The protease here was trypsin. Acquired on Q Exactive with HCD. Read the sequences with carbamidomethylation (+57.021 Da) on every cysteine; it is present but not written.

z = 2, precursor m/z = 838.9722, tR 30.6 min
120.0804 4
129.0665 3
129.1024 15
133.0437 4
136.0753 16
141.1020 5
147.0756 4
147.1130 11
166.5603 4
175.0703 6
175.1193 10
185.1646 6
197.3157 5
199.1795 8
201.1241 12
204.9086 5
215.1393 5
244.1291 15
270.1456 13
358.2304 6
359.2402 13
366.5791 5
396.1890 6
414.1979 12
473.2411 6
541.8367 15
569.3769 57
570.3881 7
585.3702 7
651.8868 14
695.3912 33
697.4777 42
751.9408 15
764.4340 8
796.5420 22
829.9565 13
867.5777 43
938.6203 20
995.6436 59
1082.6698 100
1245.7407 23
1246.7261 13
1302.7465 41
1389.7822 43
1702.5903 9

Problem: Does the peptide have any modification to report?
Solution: Modifications to report: none.

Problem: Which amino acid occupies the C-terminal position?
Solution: Arginine (R).

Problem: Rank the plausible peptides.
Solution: SSISGYSGAAVKPIALR
Certainty: 0.99

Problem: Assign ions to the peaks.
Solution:
mz,ion
175.12,y1
359.24,y3
569.38,y5
697.48,y6
796.54,y7
867.58,y8
938.62,y9
995.64,y10
1082.67,y11
541.84,y11(2+)
1245.74,y12
1302.75,y13
651.89,y13(2+)
1389.78,y14
695.39,y14(2+)
751.94,y15(2+)
175.07,b2
270.15,b3-H2O
414.20,b5-H2O
147.08,a2
829.96,precursor-H2O(2+)
129.07,int GA
201.12,int SI
136.08,imm(Y)

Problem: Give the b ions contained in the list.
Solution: b2.